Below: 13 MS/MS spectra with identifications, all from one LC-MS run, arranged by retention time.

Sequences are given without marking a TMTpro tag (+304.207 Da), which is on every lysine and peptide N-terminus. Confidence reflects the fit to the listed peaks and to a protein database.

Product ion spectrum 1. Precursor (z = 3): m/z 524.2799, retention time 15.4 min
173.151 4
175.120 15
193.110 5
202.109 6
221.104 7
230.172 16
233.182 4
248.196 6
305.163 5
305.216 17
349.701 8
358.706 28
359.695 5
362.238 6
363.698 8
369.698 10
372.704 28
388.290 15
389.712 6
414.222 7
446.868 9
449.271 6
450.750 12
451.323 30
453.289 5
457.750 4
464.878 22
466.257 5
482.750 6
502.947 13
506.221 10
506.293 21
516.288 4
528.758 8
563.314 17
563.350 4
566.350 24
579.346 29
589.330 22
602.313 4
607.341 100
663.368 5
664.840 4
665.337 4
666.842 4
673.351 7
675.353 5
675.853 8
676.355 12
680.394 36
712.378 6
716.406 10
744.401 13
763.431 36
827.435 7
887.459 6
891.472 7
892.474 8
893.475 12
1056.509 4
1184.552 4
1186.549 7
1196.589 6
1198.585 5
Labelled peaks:
y1 +K: 451.323
y2 +D: 566.350
y3 +N: 680.394
y4 +M[+15.9949]: 827.435
y4^2: 414.222
y5^2 +H: 482.750
b1 +G: 362.238
b2 +S: 449.271
b3 +G: 506.293
b4 +T: 607.341
b5 +H: 744.401
b5^2: 372.704
y3-NH3: 663.368
y4-CH4SO: 763.431
y5-CH4SO^2: 450.750
b4-H2O: 589.330
b5-H2O^2: 363.698
b8-CH4SO: 1056.509
a4: 579.346
a5: 716.406
parent-CH4SO^3: 502.947
intact tag: 305.216
Assignment: GSGTHM[+15.9949]NDK - very high, 99%
Cleavages seen: 8 of 8
Measured neutral mass: 1569.818 Da
Order not shown by the fragments: none

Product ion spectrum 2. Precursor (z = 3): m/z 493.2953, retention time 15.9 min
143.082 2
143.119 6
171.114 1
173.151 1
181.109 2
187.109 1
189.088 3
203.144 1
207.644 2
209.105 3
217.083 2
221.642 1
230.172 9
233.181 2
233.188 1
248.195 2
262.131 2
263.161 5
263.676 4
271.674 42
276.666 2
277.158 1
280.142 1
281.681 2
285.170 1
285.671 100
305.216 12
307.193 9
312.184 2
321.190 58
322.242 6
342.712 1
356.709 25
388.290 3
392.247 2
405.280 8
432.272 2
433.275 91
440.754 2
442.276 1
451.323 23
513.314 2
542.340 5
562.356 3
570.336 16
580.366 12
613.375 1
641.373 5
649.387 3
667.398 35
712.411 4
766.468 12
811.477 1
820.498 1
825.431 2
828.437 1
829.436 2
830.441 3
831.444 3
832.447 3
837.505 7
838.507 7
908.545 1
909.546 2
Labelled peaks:
y1 +K: 451.323
y2 +E: 580.366
y3 +S: 667.398
y4 +V: 766.468
y5 +A: 837.505
y6 +A: 908.545
b1 +Q: 433.275
b2 +H: 570.336
b2^2: 285.671
b3 +A: 641.373
b3^2: 321.190
b4 +A: 712.411
b4^2: 356.709
b5 +V: 811.477
y2-H2O: 562.356
y2-H2O^2: 281.681
y3-H2O: 649.387
b2-H2O^2: 276.666
b2-NH3^2: 277.158
b3-H2O^2: 312.184
b6-H2O^2: 440.754
a1: 405.280
a2: 542.340
a3: 613.375
int. AA: 143.082
int. AV-CO: 143.119
int. AV: 171.114
int. HA-CO: 181.109
int. VS: 187.109
int. SE-CO: 189.088
int. HA: 209.105
int. SE: 217.083
int. HAA: 280.142
intact tag: 305.216
y5 isotope: 838.507
Assignment: QHAAVSEK - very high, 99%
Cleavages seen: 7 of 7
Measured neutral mass: 1476.864 Da
Order not shown by the fragments: none

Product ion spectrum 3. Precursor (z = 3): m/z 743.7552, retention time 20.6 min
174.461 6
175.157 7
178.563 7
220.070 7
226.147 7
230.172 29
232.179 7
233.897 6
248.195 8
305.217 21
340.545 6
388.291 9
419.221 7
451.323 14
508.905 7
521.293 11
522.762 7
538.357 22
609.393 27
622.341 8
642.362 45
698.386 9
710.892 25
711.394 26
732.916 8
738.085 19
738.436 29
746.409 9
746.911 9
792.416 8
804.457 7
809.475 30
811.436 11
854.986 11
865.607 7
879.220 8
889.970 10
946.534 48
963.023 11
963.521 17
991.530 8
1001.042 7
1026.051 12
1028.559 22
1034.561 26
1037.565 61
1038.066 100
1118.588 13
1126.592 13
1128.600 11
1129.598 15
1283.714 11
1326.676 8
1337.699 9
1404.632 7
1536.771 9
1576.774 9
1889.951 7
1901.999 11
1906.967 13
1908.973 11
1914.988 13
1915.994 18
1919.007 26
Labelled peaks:
y1 +K: 451.323
y2 +S: 538.357
y3 +A: 609.393
y4 +E: 738.436
y5 +A: 809.475
y6 +H: 946.534
y8 +GD: 1118.588
y10^2 +GK: 804.457
y11^2 +T: 854.986
b2 +SE: 521.293
b3 +T: 622.341
b7: 1283.714
b7^2: 642.362
b8^2 +H: 710.892
b9^2 +A: 746.409
b12^2 +EAS: 889.970
intact tag: 305.217
b8^2 isotope: 711.394
b9^2 isotope: 746.911
Assignment: SETGKGDHAEASK - very high, 99%
Cleavages seen: 9 of 12
Measured neutral mass: 2228.244 Da
Order not shown by the fragments: S1-E2, G4-K5, G6-D7

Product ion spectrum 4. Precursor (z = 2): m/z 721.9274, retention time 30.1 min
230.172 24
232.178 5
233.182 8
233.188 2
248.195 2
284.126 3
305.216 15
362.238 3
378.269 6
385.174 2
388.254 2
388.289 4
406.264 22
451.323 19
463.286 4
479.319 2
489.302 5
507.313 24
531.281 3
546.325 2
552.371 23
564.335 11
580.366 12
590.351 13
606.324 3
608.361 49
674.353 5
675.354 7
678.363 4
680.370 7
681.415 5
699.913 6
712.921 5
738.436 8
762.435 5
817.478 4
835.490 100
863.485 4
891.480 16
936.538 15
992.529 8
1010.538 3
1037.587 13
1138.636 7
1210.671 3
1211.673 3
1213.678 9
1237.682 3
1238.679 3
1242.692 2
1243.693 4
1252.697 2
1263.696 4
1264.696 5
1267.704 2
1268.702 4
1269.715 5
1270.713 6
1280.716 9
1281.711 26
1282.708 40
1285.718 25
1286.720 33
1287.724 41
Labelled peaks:
y1 +K: 451.323
y2 +T: 552.371
y3 +E: 681.415
y4 +G: 738.436
y5 +P: 835.490
y6 +T: 936.538
y7 +T: 1037.587
b1 +T: 406.264
b2 +T: 507.313
b3 +T: 608.361
b5 +PG: 762.435
b6 +E: 891.480
b7 +T: 992.529
y5-H2O: 817.478
b2-H2O: 489.302
b3-H2O: 590.351
a1: 378.269
a2: 479.319
a3: 580.366
a6: 863.485
parent-H2O^2: 712.921
int. PGE: 284.126
int. TPGE: 385.174
intact tag: 305.216
Assignment: TTTPGETK - very high, 99%
Cleavages seen: 7 of 7
Measured neutral mass: 1441.840 Da
Order not shown by the fragments: none

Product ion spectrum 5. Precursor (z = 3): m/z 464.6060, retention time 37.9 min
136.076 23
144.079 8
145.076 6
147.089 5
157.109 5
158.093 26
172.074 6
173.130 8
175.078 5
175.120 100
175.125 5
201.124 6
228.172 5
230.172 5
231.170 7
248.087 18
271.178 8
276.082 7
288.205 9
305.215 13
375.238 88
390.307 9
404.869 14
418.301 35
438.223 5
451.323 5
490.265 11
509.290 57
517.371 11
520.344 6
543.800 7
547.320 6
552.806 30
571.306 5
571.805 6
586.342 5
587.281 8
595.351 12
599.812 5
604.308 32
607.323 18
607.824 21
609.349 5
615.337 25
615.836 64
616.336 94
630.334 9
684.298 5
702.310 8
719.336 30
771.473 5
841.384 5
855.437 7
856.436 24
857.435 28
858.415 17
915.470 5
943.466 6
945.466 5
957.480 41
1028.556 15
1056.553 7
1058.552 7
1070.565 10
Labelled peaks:
y1 +R: 175.120
y2 +L: 288.205
y3 +S: 375.238
y4 +D: 490.265
y5 +N: 604.308
y6 +D: 719.336
y7^2 +R: 438.223
b1 +L: 418.301
b2 +V: 517.371
b6^2: 509.290
b7^2 +S: 552.806
b8^2 +L: 609.349
y1-H2O: 157.109
y1-NH3: 158.093
y2-NH3: 271.178
y5-NH3: 587.281
y6-NH3: 702.310
y7-H2O: 857.435
y7-NH3: 858.415
y8-NH3: 957.480
b4-NH3: 771.473
b7-H2O^2: 543.800
a1: 390.307
int. SL-CO: 173.130
int. SL: 201.124
intact tag: 305.215
Assignment: LVRDNDSLR - very high, 99%
Cleavages seen: 8 of 8
Measured neutral mass: 1390.796 Da
Order not shown by the fragments: none

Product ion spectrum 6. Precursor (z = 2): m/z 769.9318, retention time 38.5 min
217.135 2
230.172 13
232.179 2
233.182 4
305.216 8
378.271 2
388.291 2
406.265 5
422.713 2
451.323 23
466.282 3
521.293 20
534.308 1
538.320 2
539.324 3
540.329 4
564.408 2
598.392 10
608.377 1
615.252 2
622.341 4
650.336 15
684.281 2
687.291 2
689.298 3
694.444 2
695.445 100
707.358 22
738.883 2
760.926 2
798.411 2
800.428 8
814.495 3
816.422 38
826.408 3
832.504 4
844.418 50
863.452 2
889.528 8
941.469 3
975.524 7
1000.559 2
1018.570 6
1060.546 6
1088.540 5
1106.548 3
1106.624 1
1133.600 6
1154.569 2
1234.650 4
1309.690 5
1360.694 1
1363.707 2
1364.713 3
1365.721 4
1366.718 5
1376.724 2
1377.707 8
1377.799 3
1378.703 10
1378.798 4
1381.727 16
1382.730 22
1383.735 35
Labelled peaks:
y1 +K: 451.323
y2 +F: 598.392
y3 +P: 695.445
y4 +H: 832.504
y5 +G: 889.528
y6 +E: 1018.570
y7 +D: 1133.600
b1 +T: 406.265
b2 +D: 521.293
b3 +E: 650.336
b4 +G: 707.358
b5 +H: 844.418
b5^2: 422.713
b6 +P: 941.469
b7 +F: 1088.540
y4-H2O: 814.495
y6-H2O: 1000.559
b5-H2O: 826.408
a1: 378.271
a3: 622.341
a5: 816.422
a7: 1060.546
parent-H2O^2: 760.926
intact tag: 305.216
Assignment: TDEGHPFK - very high, 99%
Cleavages seen: 7 of 7
Measured neutral mass: 1537.849 Da
Order not shown by the fragments: none

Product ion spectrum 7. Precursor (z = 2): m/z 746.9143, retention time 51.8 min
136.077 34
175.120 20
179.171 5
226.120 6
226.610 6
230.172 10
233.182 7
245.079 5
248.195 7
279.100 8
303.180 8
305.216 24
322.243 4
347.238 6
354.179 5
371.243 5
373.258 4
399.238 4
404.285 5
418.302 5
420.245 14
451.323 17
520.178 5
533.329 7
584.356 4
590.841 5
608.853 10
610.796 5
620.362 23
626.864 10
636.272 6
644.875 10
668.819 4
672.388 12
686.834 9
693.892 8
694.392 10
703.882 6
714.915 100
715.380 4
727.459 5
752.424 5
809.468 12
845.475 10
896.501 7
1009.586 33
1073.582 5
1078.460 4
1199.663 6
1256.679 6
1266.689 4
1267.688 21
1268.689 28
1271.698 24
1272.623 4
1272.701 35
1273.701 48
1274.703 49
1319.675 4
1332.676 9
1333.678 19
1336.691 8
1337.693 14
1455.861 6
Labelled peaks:
y1 +R: 175.120
y3 +VV: 373.258
y9: 1073.582
b1 +D: 420.245
b2 +L: 533.329
b3 +S: 620.362
b5 +PQ: 845.475
y5-CH4SO: 584.356
y7-CH4SO: 809.468
y8-CH4SO: 896.501
y9-CH4SO: 1009.586
parent-CH4SO^2: 714.915
intact tag: 305.216
Assignment: DLSPQQM[+15.9949]VVR - high, 90%
Cleavages seen: 6 of 9
Measured neutral mass: 1491.814 Da
Order not shown by the fragments: P4-Q5, Q6-M7

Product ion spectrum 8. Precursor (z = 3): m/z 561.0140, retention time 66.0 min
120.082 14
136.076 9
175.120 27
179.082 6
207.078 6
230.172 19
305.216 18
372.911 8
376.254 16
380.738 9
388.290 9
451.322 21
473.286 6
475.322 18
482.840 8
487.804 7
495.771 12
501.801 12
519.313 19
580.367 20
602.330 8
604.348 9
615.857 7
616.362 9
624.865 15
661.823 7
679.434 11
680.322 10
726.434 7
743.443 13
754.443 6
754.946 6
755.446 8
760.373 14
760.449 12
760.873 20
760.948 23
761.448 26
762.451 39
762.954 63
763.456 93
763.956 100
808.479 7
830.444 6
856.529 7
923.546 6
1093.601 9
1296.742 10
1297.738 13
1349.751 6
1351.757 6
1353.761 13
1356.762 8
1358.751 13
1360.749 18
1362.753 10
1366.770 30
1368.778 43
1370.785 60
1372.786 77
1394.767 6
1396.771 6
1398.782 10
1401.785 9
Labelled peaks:
y1 +K: 451.322
y2 +E: 580.367
y3 +V: 679.434
y4 +E: 808.479
b1 +A: 376.254
b2 +V: 475.322
b4^2 +ER: 380.738
b6^2 +LE: 501.801
b8^2 +VE: 615.857
b4-NH3: 743.443
b5-NH3: 856.529
intact tag: 305.216
b8^2 isotope: 616.362
Assignment: AVERLEVEK - high, 90%
Cleavages seen: 7 of 8
Measured neutral mass: 1680.020 Da
Order not shown by the fragments: E3-R4

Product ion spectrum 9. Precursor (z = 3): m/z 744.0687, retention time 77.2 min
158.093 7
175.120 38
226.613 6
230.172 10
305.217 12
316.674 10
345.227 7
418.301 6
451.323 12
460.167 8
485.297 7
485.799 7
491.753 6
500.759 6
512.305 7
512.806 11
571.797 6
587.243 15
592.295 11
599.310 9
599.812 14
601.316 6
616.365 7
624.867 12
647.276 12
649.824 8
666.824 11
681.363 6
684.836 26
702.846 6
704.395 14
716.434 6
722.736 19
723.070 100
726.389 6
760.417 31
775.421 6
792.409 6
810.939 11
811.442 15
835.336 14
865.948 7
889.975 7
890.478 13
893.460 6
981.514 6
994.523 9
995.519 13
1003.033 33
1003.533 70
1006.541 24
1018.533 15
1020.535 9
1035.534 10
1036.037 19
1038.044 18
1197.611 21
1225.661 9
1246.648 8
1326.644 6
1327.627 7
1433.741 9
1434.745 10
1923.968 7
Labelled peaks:
y1 +R: 175.120
y7: 760.417
y11: 1197.611
y11^2: 599.310
y14^2 +VPR: 775.421
y15^2 +A: 810.939
y17^2 +GT: 889.975
b4: 681.363
y1-NH3: 158.093
y13-NH3: 1433.741
b5-CH4SO: 716.434
b12-H2O^2: 792.409
parent-CH4SO^3: 722.736
intact tag: 305.217
y11^2 isotope: 599.812
y15^2 isotope: 811.442
y17^2 isotope: 890.478
y13-NH3 isotope: 1434.745
Assignment: M[+15.9949]GTAVPRPPQDMGQLGVR - high, 90%
Cleavages seen: 6 of 17
Measured neutral mass: 2229.184 Da
Order not shown by the fragments: G2-T3, V5-R7, P8-D11, M12-V17

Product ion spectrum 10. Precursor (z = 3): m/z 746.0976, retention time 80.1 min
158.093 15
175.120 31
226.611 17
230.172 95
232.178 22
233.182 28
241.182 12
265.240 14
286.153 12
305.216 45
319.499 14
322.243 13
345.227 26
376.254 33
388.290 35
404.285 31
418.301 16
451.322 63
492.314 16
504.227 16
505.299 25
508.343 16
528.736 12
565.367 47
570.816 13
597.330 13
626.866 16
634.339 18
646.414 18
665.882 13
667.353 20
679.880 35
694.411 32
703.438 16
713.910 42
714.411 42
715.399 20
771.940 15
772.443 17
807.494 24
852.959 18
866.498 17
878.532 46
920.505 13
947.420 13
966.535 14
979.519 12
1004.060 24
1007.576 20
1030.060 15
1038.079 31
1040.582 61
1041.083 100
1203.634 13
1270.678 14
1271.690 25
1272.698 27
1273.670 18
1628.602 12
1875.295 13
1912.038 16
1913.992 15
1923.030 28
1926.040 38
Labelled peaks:
y1 +K: 451.322
y2 +N: 565.367
y3 +E: 694.411
y4 +L: 807.494
y5 +A: 878.532
y6 +E: 1007.576
y9^2 +EKY: 866.498
b1 +A: 376.254
b2 +E: 505.299
b3 +E: 634.339
b6^2 +KYE: 679.880
b7^2 +A: 715.399
b8^2 +L: 771.940
intact tag: 305.216
b8^2 isotope: 772.443
Assignment: AEEKYEALENK - very high, 99%
Cleavages seen: 9 of 10
Measured neutral mass: 2235.271 Da
Order not shown by the fragments: K4-Y5

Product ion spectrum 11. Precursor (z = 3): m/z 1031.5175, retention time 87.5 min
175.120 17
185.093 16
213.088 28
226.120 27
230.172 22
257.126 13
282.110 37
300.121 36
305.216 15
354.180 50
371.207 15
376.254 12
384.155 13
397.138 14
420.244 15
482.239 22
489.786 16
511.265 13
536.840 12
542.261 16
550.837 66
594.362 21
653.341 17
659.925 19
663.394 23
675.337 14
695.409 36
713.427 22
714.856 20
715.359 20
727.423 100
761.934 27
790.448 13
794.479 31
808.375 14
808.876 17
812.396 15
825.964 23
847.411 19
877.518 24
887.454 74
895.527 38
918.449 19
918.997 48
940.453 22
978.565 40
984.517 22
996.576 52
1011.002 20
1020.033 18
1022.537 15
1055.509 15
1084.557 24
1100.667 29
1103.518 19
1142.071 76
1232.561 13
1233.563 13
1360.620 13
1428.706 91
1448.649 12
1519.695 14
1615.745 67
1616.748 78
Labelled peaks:
y1 +R: 175.120
y5: 675.337
y6 +H: 812.396
y8 +GA: 940.453
y9 +Y: 1103.518
y10 +E: 1232.561
y11 +Q: 1360.620
y14 +PAS: 1615.745
y14^2: 808.375
b1 +A: 376.254
b3 +AF: 594.362
b4 +T: 695.409
b5 +V: 794.479
b6 +T: 895.527
b7 +T: 996.576
b6-H2O: 877.518
b7-H2O: 978.565
int. PQQ: 354.180
int. PQQQ: 482.239
intact tag: 305.216
y14^2 isotope: 808.876
y10 isotope: 1233.563
y14 isotope: 1616.748
Assignment: AAFTVTTPQQQPASQEYGAHLEEER - very high, 99%
Cleavages seen: 14 of 24
Measured neutral mass: 3091.531 Da
Order not shown by the fragments: A2-F3, P8-Q11, P12-S14, G18-A19, L21-E24

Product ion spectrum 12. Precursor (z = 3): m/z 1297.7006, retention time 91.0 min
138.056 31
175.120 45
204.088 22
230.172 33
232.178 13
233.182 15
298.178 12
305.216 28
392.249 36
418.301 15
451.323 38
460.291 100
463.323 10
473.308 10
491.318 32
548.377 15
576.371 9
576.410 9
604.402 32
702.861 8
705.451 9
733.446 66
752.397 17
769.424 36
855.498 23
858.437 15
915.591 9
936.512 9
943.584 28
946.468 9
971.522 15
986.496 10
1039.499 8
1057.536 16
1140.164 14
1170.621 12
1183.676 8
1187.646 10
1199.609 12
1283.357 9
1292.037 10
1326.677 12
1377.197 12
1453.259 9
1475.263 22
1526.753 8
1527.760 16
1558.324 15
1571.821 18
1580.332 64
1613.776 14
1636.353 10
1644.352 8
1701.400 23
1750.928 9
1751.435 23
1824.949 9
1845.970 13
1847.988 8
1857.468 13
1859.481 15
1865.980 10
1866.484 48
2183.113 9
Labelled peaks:
y1 +R: 175.120
y4 +ALT: 460.291
y7 +PPD: 769.424
y9 +TT: 971.522
y11 +NN: 1199.609
y14 +PTE: 1526.753
y15 +S: 1613.776
y31^2: 1644.352
b1 +S: 392.249
b2 +V: 491.318
b3 +I: 604.402
b4 +E: 733.446
b6 +PL: 943.584
b13^2: 855.498
y7-NH3: 752.397
b2-H2O: 473.308
a2: 463.323
a3: 576.410
a4: 705.451
a6: 915.591
parent-NH3^3: 1292.037
int. PVT: 298.178
intact tag: 305.216
Assignment: SVIEPLPVTPTRDVATSPISPTENNTTPPDALTR - high, 90%
Cleavages seen: 13 of 33
Measured neutral mass: 3890.080 Da
Order not shown by the fragments: P5-L6, P7-D13, V14-I19, P21-E23, P28-D30, A31-T33

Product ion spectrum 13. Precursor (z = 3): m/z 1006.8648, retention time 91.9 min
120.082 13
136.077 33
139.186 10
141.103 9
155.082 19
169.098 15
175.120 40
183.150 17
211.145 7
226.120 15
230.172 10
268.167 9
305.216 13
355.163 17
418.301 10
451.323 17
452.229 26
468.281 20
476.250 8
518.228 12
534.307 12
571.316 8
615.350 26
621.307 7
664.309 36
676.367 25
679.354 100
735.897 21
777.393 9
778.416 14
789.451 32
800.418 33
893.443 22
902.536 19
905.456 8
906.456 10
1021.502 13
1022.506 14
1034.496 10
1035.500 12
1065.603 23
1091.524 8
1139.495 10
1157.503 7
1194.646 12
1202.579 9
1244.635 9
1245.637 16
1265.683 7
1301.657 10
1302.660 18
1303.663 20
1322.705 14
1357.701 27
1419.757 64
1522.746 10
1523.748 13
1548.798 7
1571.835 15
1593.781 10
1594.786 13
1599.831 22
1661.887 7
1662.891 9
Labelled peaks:
y1 +R: 175.120
y4 +TAE: 476.250
y6 +SI: 676.367
y7 +I: 789.451
y8 +I: 902.536
y9 +Y: 1065.603
y10 +E: 1194.646
y11 +A: 1265.683
y12 +G: 1322.705
y13 +P: 1419.757
y14 +E: 1548.798
y15 +L: 1661.887
b7^2: 571.316
b9 +TD: 1357.701
b9^2: 679.354
b10^2 +L: 735.897
b11 +E: 1599.831
b11^2: 800.418
a11: 1571.835
int. PG: 155.082
int. PGA: 226.120
int. EPGA: 355.163
int. PGAEY: 518.228
Imm-Y: 136.077
intact tag: 305.216
y15 isotope: 1662.891
Assignment: DRTSYTLTDLEPGAEYIISITAER - very high, 99%
Cleavages seen: 13 of 23
Measured neutral mass: 3017.573 Da
Order not shown by the fragments: D1-L7, T8-D9, S19-I20, T21-E23

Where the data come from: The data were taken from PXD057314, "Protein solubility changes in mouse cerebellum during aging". The sample under study is from Mus musculus. Tissue fractions separated on short gels, in-gel trypsin digestion, TMT 18-plex labelling, pooling, basic pH RP offline fractionation, then nano C18 RP LC-MS/MS (90 min) on Orbitrap Exploris 480 in data-dependent HCD mode. Sample conditions: run type: fraction series; material: cerebellum; fraction: 64. The peptides result from digestion with trypsin. Fragmentation was carried out by HCD, with Orbitrap Exploris 480 as the instrument.